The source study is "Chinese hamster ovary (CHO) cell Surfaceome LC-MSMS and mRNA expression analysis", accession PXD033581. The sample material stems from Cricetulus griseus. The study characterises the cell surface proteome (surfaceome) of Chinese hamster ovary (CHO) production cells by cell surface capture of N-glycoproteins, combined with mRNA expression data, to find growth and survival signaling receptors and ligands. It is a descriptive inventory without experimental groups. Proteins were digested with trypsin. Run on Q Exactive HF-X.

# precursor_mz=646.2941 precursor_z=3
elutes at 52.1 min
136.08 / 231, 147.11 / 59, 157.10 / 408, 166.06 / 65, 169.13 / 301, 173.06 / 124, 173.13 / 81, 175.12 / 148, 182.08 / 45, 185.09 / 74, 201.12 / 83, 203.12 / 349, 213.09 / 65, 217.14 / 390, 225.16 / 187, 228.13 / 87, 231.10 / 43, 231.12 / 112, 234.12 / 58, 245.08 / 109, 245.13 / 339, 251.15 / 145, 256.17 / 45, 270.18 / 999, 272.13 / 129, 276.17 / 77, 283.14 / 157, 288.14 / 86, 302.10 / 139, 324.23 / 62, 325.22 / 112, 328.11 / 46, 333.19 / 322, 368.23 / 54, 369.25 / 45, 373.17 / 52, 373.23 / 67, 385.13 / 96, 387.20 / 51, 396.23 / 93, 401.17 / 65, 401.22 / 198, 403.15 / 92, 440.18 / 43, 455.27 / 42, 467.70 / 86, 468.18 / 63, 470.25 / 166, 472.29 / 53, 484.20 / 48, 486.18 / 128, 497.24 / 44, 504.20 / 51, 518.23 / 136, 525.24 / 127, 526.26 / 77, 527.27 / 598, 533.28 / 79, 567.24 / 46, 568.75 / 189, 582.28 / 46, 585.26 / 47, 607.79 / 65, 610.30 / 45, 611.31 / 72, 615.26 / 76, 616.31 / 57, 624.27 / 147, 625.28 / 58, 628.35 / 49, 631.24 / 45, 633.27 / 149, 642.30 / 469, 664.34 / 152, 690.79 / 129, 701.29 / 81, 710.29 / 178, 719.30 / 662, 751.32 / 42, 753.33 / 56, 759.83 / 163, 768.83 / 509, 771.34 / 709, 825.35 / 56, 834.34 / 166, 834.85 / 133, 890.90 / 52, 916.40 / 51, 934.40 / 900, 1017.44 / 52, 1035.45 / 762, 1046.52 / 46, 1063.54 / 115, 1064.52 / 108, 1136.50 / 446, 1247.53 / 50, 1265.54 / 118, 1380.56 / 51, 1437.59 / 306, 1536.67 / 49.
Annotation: 175.12 (y1), 276.17 (y2), 333.19 (y3), 470.25 (y4), 527.27 (y5), 642.30 (y6), 771.34 (y7), 934.40 (y8), 467.70 (y8 2+), 1035.45 (y9), 518.23 (y9 2+), 1136.50 (y10), 568.75 (y10 2+), 1265.54 (y11), 633.27 (y11 2+), 1380.56 (y12), 690.79 (y12 2+), 1437.59 (y13), 719.30 (y13 2+), 1536.67 (y14), 768.83 (y14 2+), 890.90 (y16 2+), 157.10 (b2), 270.18 (b3), 401.22 (b4), 753.33 (y7-H2O), 916.40 (y8-H2O), 1017.44 (y9-H2O), 1247.53 (y11-H2O), 624.27 (y11-H2O 2+), 710.29 (y13-H2O 2+), 759.83 (y14-H2O 2+), 825.35 (y15-H2O 2+), 373.23 (a4), 173.06 (int. GN(deam)), 213.09 (int. ET-H2O), 217.14 (int. LM-CO), 231.10 (int. ET), 245.08 (int. N(deam)E), 245.13 (int. LM), 272.13 (int. VGN(deam)), 288.14 (int. MVG), 302.10 (int. GN(deam)E), 401.17 (int. VGN(deam)E), 403.15 (int. GN(deam)ET), 136.08 (immonium Y)
Best hit: GVLMVGN(deam)ETTYEDGHGTR
Confidence: 0.99
Chemical formula: C80H125N23O31S; Calculated mass: 1935.8633 Da; Intensity explained: 71%; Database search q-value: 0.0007; Precursor neutral mass: 1935.860 Da; Residues whose order the peaks leave open: G1-V2